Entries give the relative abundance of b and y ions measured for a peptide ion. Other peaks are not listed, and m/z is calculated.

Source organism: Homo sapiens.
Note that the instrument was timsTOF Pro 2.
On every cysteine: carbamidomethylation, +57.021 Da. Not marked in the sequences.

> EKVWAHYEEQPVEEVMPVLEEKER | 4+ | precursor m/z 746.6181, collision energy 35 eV
mass_to_charge:258.145, RelativeIntensity:42, annotation:b2
mass_to_charge:304.162, RelativeIntensity:22, annotation:y2
mass_to_charge:345.674, RelativeIntensity:23, annotation:y5++
mass_to_charge:357.213, RelativeIntensity:32, annotation:b3
mass_to_charge:402.217, RelativeIntensity:22, annotation:y6++
mass_to_charge:432.257, RelativeIntensity:12, annotation:y3
mass_to_charge:451.751, RelativeIntensity:24, annotation:y7++
mass_to_charge:500.277, RelativeIntensity:51, annotation:y8++
mass_to_charge:522.251, RelativeIntensity:27, annotation:b8++
mass_to_charge:561.299, RelativeIntensity:44, annotation:y4
mass_to_charge:565.797, RelativeIntensity:18, annotation:y9++
mass_to_charge:586.772, RelativeIntensity:41, annotation:b9++
mass_to_charge:614.330, RelativeIntensity:6, annotation:b5
mass_to_charge:615.332, RelativeIntensity:32, annotation:y10++
mass_to_charge:650.801, RelativeIntensity:40, annotation:b10++
mass_to_charge:690.342, RelativeIntensity:10, annotation:y5
mass_to_charge:699.328, RelativeIntensity:23, annotation:b11++
mass_to_charge:744.374, RelativeIntensity:14, annotation:y12++
mass_to_charge:748.862, RelativeIntensity:12, annotation:b12++
mass_to_charge:751.389, RelativeIntensity:28, annotation:b6
mass_to_charge:793.908, RelativeIntensity:7, annotation:y13++
mass_to_charge:803.426, RelativeIntensity:26, annotation:y6
mass_to_charge:813.383, RelativeIntensity:18, annotation:b13++
mass_to_charge:842.435, RelativeIntensity:47, annotation:y14++
mass_to_charge:877.905, RelativeIntensity:11, annotation:b14++
mass_to_charge:902.494, RelativeIntensity:6, annotation:y7
mass_to_charge:914.452, RelativeIntensity:26, annotation:b7
mass_to_charge:927.439, RelativeIntensity:21, annotation:b15++
mass_to_charge:992.959, RelativeIntensity:28, annotation:b16++
mass_to_charge:999.547, RelativeIntensity:100, annotation:y8
mass_to_charge:1130.587, RelativeIntensity:37, annotation:y9
mass_to_charge:1172.537, RelativeIntensity:29, annotation:b9
mass_to_charge:1229.656, RelativeIntensity:7, annotation:y10
mass_to_charge:1300.596, RelativeIntensity:11, annotation:b10
mass_to_charge:1358.698, RelativeIntensity:11, annotation:y11
mass_to_charge:1487.741, RelativeIntensity:11, annotation:y12
mass_to_charge:1496.717, RelativeIntensity:26, annotation:b12

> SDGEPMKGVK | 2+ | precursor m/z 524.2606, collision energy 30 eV
mass_to_charge:203.066, RelativeIntensity:13, annotation:b2
mass_to_charge:260.088, RelativeIntensity:14, annotation:b3
mass_to_charge:303.203, RelativeIntensity:44, annotation:y3
mass_to_charge:389.130, RelativeIntensity:5, annotation:b4
mass_to_charge:431.298, RelativeIntensity:35, annotation:y4
mass_to_charge:562.338, RelativeIntensity:19, annotation:y5
mass_to_charge:659.391, RelativeIntensity:100, annotation:y6
mass_to_charge:745.319, RelativeIntensity:13, annotation:b7
mass_to_charge:802.340, RelativeIntensity:17, annotation:b8
mass_to_charge:845.455, RelativeIntensity:19, annotation:y8
mass_to_charge:960.482, RelativeIntensity:24, annotation:y9

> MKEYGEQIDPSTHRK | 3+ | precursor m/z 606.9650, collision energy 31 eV
mass_to_charge:260.143, RelativeIntensity:38, annotation:b2
mass_to_charge:363.206, RelativeIntensity:85, annotation:y6++
mass_to_charge:389.185, RelativeIntensity:30, annotation:b3
mass_to_charge:420.720, RelativeIntensity:21, annotation:y7++
mass_to_charge:433.689, RelativeIntensity:33, annotation:b7++
mass_to_charge:440.273, RelativeIntensity:91, annotation:y3
mass_to_charge:477.262, RelativeIntensity:30, annotation:y8++
mass_to_charge:541.291, RelativeIntensity:13, annotation:y9++
mass_to_charge:541.320, RelativeIntensity:9, annotation:y4
mass_to_charge:628.353, RelativeIntensity:22, annotation:y5
mass_to_charge:634.323, RelativeIntensity:44, annotation:y11++
mass_to_charge:715.855, RelativeIntensity:48, annotation:y12++
mass_to_charge:725.405, RelativeIntensity:72, annotation:y6
mass_to_charge:738.313, RelativeIntensity:9, annotation:b6
mass_to_charge:780.376, RelativeIntensity:69, annotation:y13++
mass_to_charge:836.891, RelativeIntensity:22, annotation:b14++
mass_to_charge:840.432, RelativeIntensity:10, annotation:y7
mass_to_charge:844.424, RelativeIntensity:100, annotation:y14++
mass_to_charge:866.371, RelativeIntensity:35, annotation:b7
mass_to_charge:953.516, RelativeIntensity:10, annotation:y8
mass_to_charge:979.455, RelativeIntensity:19, annotation:b8
mass_to_charge:1081.575, RelativeIntensity:50, annotation:y9
mass_to_charge:1094.482, RelativeIntensity:63, annotation:b9
mass_to_charge:1210.617, RelativeIntensity:10, annotation:y10

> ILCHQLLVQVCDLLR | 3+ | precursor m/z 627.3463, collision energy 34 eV
mass_to_charge:383.207, RelativeIntensity:74, annotation:b6++
mass_to_charge:387.206, RelativeIntensity:23, annotation:b3
mass_to_charge:439.749, RelativeIntensity:42, annotation:b7++
mass_to_charge:452.239, RelativeIntensity:24, annotation:y7++
mass_to_charge:501.774, RelativeIntensity:60, annotation:y8++
mass_to_charge:524.265, RelativeIntensity:9, annotation:b4
mass_to_charge:558.316, RelativeIntensity:56, annotation:y9++
mass_to_charge:614.858, RelativeIntensity:26, annotation:y10++
mass_to_charge:652.324, RelativeIntensity:54, annotation:b5
mass_to_charge:682.862, RelativeIntensity:23, annotation:b11++
mass_to_charge:747.417, RelativeIntensity:18, annotation:y12++
mass_to_charge:765.408, RelativeIntensity:100, annotation:b6
mass_to_charge:827.432, RelativeIntensity:35, annotation:y13++
mass_to_charge:878.492, RelativeIntensity:9, annotation:b7
mass_to_charge:1002.540, RelativeIntensity:10, annotation:y8
mass_to_charge:1115.624, RelativeIntensity:17, annotation:y9
mass_to_charge:1228.708, RelativeIntensity:8, annotation:y10

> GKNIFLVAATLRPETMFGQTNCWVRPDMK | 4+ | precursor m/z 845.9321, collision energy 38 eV
mass_to_charge:278.153, RelativeIntensity:50, annotation:y2
mass_to_charge:300.167, RelativeIntensity:27, annotation:b3
mass_to_charge:413.251, RelativeIntensity:78, annotation:b4
mass_to_charge:490.233, RelativeIntensity:68, annotation:y4
mass_to_charge:546.260, RelativeIntensity:100, annotation:y8++
mass_to_charge:560.319, RelativeIntensity:50, annotation:b5
mass_to_charge:603.281, RelativeIntensity:51, annotation:y9++
mass_to_charge:642.893, RelativeIntensity:37, annotation:b12++
mass_to_charge:646.334, RelativeIntensity:9, annotation:y5
mass_to_charge:653.805, RelativeIntensity:9, annotation:y10++
mass_to_charge:673.403, RelativeIntensity:34, annotation:b6
mass_to_charge:745.403, RelativeIntensity:31, annotation:y6
mass_to_charge:772.472, RelativeIntensity:30, annotation:b7
mass_to_charge:806.464, RelativeIntensity:49, annotation:b15++
mass_to_charge:871.985, RelativeIntensity:9, annotation:b16++
mass_to_charge:914.546, RelativeIntensity:42, annotation:b9
mass_to_charge:931.482, RelativeIntensity:9, annotation:y7
mass_to_charge:1048.971, RelativeIntensity:75, annotation:y17++
mass_to_charge:1088.583, RelativeIntensity:62, annotation:b20++
mass_to_charge:1091.512, RelativeIntensity:21, annotation:y8
mass_to_charge:1183.564, RelativeIntensity:44, annotation:y19++
mass_to_charge:1205.555, RelativeIntensity:12, annotation:y9
mass_to_charge:1269.606, RelativeIntensity:10, annotation:y21++
mass_to_charge:1284.779, RelativeIntensity:20, annotation:b12
mass_to_charge:1305.125, RelativeIntensity:10, annotation:y22++
mass_to_charge:1306.603, RelativeIntensity:9, annotation:y10
mass_to_charge:1354.659, RelativeIntensity:32, annotation:y23++
mass_to_charge:1411.201, RelativeIntensity:23, annotation:y24++
mass_to_charge:1434.662, RelativeIntensity:20, annotation:y11
mass_to_charge:1491.683, RelativeIntensity:10, annotation:y12
mass_to_charge:1638.752, RelativeIntensity:31, annotation:y13

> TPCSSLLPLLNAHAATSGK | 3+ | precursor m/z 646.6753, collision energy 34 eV
mass_to_charge:446.170, RelativeIntensity:29, annotation:b4
mass_to_charge:463.251, RelativeIntensity:38, annotation:y5
mass_to_charge:534.288, RelativeIntensity:39, annotation:y6
mass_to_charge:590.328, RelativeIntensity:89, annotation:y12++
mass_to_charge:646.286, RelativeIntensity:56, annotation:b6
mass_to_charge:646.870, RelativeIntensity:32, annotation:y13++
mass_to_charge:671.347, RelativeIntensity:100, annotation:y7
mass_to_charge:742.384, RelativeIntensity:13, annotation:y8
mass_to_charge:759.371, RelativeIntensity:39, annotation:b7
mass_to_charge:856.423, RelativeIntensity:92, annotation:b8
mass_to_charge:856.427, RelativeIntensity:14, annotation:y9
mass_to_charge:969.507, RelativeIntensity:34, annotation:b9
mass_to_charge:969.511, RelativeIntensity:89, annotation:y10
mass_to_charge:1179.648, RelativeIntensity:43, annotation:y12

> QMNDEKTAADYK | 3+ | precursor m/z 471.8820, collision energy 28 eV
mass_to_charge:310.176, RelativeIntensity:100, annotation:y2
mass_to_charge:425.203, RelativeIntensity:34, annotation:y3
mass_to_charge:496.240, RelativeIntensity:42, annotation:y4
mass_to_charge:520.748, RelativeIntensity:31, annotation:y9++
mass_to_charge:567.277, RelativeIntensity:52, annotation:y5
mass_to_charge:668.325, RelativeIntensity:26, annotation:y6
mass_to_charge:746.314, RelativeIntensity:8, annotation:b6
mass_to_charge:796.420, RelativeIntensity:14, annotation:y7
mass_to_charge:1040.490, RelativeIntensity:22, annotation:y9

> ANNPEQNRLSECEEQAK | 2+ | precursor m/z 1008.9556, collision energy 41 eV
mass_to_charge:346.208, RelativeIntensity:63, annotation:y3
mass_to_charge:475.251, RelativeIntensity:100, annotation:y4
mass_to_charge:768.327, RelativeIntensity:62, annotation:b7
mass_to_charge:893.367, RelativeIntensity:65, annotation:y7
mass_to_charge:1671.703, RelativeIntensity:17, annotation:b14

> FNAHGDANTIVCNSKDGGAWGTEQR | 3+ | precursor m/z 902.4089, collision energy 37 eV
mass_to_charge:262.119, RelativeIntensity:12, annotation:b2
mass_to_charge:464.699, RelativeIntensity:95, annotation:b9++
mass_to_charge:470.215, RelativeIntensity:42, annotation:b4
mass_to_charge:521.241, RelativeIntensity:83, annotation:b10++
mass_to_charge:527.236, RelativeIntensity:41, annotation:b5
mass_to_charge:538.741, RelativeIntensity:66, annotation:y10++
mass_to_charge:590.289, RelativeIntensity:75, annotation:y5
mass_to_charge:602.789, RelativeIntensity:23, annotation:y11++
mass_to_charge:642.263, RelativeIntensity:100, annotation:b6
mass_to_charge:646.305, RelativeIntensity:43, annotation:y12++
mass_to_charge:703.326, RelativeIntensity:11, annotation:y13++
mass_to_charge:713.300, RelativeIntensity:67, annotation:b7
mass_to_charge:776.369, RelativeIntensity:42, annotation:y6
mass_to_charge:783.342, RelativeIntensity:61, annotation:y14++
mass_to_charge:815.376, RelativeIntensity:62, annotation:b15++
mass_to_charge:827.343, RelativeIntensity:26, annotation:b8
mass_to_charge:832.876, RelativeIntensity:46, annotation:y15++
mass_to_charge:872.889, RelativeIntensity:42, annotation:b16++
mass_to_charge:904.427, RelativeIntensity:68, annotation:y8
mass_to_charge:939.942, RelativeIntensity:12, annotation:y17++
mass_to_charge:961.449, RelativeIntensity:21, annotation:y9
mass_to_charge:965.429, RelativeIntensity:25, annotation:b19++
mass_to_charge:996.963, RelativeIntensity:65, annotation:y18++
mass_to_charge:1032.482, RelativeIntensity:44, annotation:y19++
mass_to_charge:1041.475, RelativeIntensity:11, annotation:b10
mass_to_charge:1076.476, RelativeIntensity:13, annotation:y10
mass_to_charge:1089.995, RelativeIntensity:52, annotation:y20++
mass_to_charge:1118.506, RelativeIntensity:66, annotation:y21++
mass_to_charge:1140.543, RelativeIntensity:52, annotation:b11
mass_to_charge:1187.036, RelativeIntensity:12, annotation:y22++
mass_to_charge:1202.025, RelativeIntensity:13, annotation:b23++
mass_to_charge:1222.554, RelativeIntensity:10, annotation:y23++
mass_to_charge:1300.574, RelativeIntensity:11, annotation:b12
mass_to_charge:1414.617, RelativeIntensity:44, annotation:b13

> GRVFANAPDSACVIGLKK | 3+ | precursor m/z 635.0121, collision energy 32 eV
mass_to_charge:275.208, RelativeIntensity:17, annotation:y2
mass_to_charge:323.177, RelativeIntensity:52, annotation:b6++
mass_to_charge:388.292, RelativeIntensity:30, annotation:y3
mass_to_charge:445.313, RelativeIntensity:25, annotation:y4
mass_to_charge:460.267, RelativeIntensity:19, annotation:b4
mass_to_charge:488.286, RelativeIntensity:34, annotation:y9++
mass_to_charge:508.251, RelativeIntensity:16, annotation:b10++
mass_to_charge:531.304, RelativeIntensity:61, annotation:b5
mass_to_charge:558.397, RelativeIntensity:10, annotation:y5
mass_to_charge:594.326, RelativeIntensity:29, annotation:y11++
mass_to_charge:629.845, RelativeIntensity:71, annotation:y12++
mass_to_charge:645.347, RelativeIntensity:100, annotation:b6
mass_to_charge:657.466, RelativeIntensity:43, annotation:y6
mass_to_charge:716.384, RelativeIntensity:52, annotation:b7
mass_to_charge:722.385, RelativeIntensity:8, annotation:y14++
mass_to_charge:758.372, RelativeIntensity:9, annotation:b15++
mass_to_charge:817.496, RelativeIntensity:47, annotation:y7
mass_to_charge:888.534, RelativeIntensity:22, annotation:y8
mass_to_charge:928.464, RelativeIntensity:8, annotation:b9
mass_to_charge:975.566, RelativeIntensity:20, annotation:y9
mass_to_charge:1187.645, RelativeIntensity:20, annotation:y11